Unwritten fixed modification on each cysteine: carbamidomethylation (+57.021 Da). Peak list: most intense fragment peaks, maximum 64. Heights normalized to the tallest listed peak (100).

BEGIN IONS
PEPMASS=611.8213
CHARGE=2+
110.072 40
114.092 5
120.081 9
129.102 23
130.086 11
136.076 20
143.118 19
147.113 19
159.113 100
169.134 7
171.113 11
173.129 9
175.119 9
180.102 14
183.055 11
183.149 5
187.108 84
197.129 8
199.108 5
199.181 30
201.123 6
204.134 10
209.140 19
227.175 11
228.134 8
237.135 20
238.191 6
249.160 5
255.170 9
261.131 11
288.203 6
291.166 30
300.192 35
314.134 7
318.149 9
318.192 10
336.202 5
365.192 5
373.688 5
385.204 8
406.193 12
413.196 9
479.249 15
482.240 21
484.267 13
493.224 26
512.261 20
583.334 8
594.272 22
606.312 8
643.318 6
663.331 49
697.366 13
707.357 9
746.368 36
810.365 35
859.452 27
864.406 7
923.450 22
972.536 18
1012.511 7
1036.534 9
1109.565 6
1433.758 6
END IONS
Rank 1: SVLLM[+15.9949]GLSDSGK, very strong, 99%
Intensity explained: 61% | Backbone bonds with an ion: 10 of 11 | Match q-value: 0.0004 | Observed mass: 1221.628 Da | Residues whose order the peaks leave open: S1-V2
Assignments: y1-H2O = 129.102; y1-NH3 = 130.086; int GL-CO = 143.118; y1 = 147.113; a2 = 159.113; int GL = 171.113; int LS-CO = 173.129; b2 = 187.108; int LL-CO = 199.181; int LS = 201.123; y2 = 204.134; int LL = 227.175; y3 = 291.166; b3 = 300.192; int LM[+15.9949]G = 318.149; y4 = 406.193; y5 = 493.224; y6 = 606.312; y7 = 663.331; y8-CH4SO = 746.368; y8 = 810.365; y9-CH4SO = 859.452; y9 = 923.450; y10-CH4SO = 972.536; y10 = 1036.534

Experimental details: Species listed for the study: Spodoptera frugiperda and Trichoplusia ni. Experimental condition: strain: Sf21; material: cells; extract: tryptic peptides, high pH reversed-phase prefractionated; method: MaxQuant Andromeda peak list, HCD FTMS. For digestion, trypsin was used. Fragment m/z values are singly charged equivalents where a charge could be assigned, and as recorded otherwise.